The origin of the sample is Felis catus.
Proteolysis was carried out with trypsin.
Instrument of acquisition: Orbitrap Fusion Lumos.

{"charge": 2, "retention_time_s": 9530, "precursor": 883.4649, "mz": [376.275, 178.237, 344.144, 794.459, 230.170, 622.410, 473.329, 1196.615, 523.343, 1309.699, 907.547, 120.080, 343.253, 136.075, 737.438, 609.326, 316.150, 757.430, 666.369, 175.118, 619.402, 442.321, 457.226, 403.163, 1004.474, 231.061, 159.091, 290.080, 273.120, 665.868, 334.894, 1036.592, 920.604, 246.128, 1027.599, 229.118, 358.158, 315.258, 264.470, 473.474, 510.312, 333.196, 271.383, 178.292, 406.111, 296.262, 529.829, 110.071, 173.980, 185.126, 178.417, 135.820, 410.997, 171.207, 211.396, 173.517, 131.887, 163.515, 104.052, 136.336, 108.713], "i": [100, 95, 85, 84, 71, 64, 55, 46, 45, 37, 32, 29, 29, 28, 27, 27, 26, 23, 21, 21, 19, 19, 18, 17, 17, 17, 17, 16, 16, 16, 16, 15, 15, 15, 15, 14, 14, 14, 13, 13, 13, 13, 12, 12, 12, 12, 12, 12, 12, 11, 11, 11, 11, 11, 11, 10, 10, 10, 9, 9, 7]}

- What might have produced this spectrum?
  * DDLIIC[Carbamidomethyl]EIGDVFK[TMT6plex] [99%]

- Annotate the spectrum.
  F immonium 120.080 | internal-DL 229.118 | whole tag 230.170 | b2 231.061 | internal-C[Carbamidomethyl]E 290.080 | a3 316.150 | b3 344.144 | y1 376.275 | internal-IC[Carbamidomethyl]E 403.163 | b4 457.226 | y2 523.343 | y3 622.410 | y4 737.438 | y5 794.459 | y6 907.547 | y7 1036.592 | y8 1196.615 | y9 1309.699

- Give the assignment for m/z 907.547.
  The m/z 907.547 peak is y6, meaning the last 6 residues (IGDVFK), charge 1+.

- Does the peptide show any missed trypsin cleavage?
  Count: 0.

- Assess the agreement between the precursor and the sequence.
  We calculate m/z 883.4658, so the error is -1.0 ppm.

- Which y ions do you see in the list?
  y1, y2, y3, y4, y5, y6, y7, y8 and y9.